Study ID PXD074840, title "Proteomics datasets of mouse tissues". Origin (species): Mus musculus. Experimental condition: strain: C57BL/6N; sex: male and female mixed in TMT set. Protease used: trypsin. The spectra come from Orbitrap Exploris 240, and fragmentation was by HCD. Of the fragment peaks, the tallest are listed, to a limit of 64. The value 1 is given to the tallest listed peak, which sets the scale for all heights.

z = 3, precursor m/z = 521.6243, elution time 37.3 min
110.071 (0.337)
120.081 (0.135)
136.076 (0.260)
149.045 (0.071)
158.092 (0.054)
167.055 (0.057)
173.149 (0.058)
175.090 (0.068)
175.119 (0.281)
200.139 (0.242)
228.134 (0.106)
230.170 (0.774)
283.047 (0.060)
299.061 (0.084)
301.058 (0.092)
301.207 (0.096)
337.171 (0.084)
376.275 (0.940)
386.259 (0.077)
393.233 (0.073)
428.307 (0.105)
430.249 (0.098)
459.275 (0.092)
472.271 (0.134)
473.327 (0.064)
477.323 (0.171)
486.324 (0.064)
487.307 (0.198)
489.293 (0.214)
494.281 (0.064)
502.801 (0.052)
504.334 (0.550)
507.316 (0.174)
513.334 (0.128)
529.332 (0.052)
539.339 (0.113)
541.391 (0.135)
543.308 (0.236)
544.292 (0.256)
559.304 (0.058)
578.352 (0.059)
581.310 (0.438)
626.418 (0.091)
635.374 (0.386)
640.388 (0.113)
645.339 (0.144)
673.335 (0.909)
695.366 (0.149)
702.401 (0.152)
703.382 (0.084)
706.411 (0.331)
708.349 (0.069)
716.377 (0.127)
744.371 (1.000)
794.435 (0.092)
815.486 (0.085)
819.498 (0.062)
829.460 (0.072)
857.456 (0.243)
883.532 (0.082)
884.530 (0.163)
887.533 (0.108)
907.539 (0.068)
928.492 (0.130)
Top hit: (tmt)-AENEALAMQK(tmt) 0.99
Calculated mass: 1561.8540 Da; Matched intensity: 53%; From protein: B-cell receptor-associated protein 31 (Bcap31, Q61335); Protein positions: 204-213; Species: Mus musculus; Order taken from the database: none
Identified fragments: 376.275 y1, 504.334 y2, 635.374 y3, 706.411 y4, 819.498 y5, 301.207 b1, 430.249 b2, 544.292 b3, 673.335 b4, 744.371 b5, 857.456 b6, 928.492 b7, 486.324 y2-H2O, 487.307 y2-NH3, 645.339 a4, 716.377 a5, 829.460 a6, 230.170 intact tag